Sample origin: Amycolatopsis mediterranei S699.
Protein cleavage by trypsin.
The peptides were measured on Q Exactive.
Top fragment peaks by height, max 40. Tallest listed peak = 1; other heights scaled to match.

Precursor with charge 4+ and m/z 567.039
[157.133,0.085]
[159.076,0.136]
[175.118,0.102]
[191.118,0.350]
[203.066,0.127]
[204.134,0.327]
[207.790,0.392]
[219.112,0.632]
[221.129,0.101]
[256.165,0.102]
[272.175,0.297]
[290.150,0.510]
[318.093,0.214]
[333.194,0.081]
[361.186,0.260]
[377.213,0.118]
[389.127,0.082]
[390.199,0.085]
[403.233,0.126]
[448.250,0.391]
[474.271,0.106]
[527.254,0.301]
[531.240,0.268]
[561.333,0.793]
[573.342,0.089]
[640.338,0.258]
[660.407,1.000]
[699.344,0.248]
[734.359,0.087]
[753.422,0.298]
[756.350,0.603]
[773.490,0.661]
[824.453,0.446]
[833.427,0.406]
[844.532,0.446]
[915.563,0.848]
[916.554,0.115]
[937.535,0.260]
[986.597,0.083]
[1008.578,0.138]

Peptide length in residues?
The peptide is 23 residues long.

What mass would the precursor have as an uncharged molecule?
M = (m/z − 1.00728) × 4 = 2264.127 Da.

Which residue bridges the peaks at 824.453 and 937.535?
For a gap of 113.082, the match is leucine or isoleucine (L/I), with residue mass 113.084.

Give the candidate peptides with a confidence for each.
SAEKDPAGLSDDAALALLHADGK (99%)

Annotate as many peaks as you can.
159.076 [b2] | 204.134 [y2] | 256.165 [int AAL] | 318.093 [int SDD] | 377.213 [y7++] | 389.127 [int SDDA] | 390.199 [y4] | 527.254 [y5] | 531.240 [b5] | 640.338 [y6] | 753.422 [y7] | 756.350 [b8] | 824.453 [y8] | 937.535 [y9] | 1008.578 [y10]
Another precursor seems to contribute: FAAALVLATTR (2+, m/z 567.34): 175.118 [y1] | 219.112 [b2] | 290.150 [b3] | 361.186 [b4] | 448.250 [y4] | 474.271 [b5] | 561.333 [y5] | 773.490 [y7] | 915.563 [y9] | 986.597 [y10]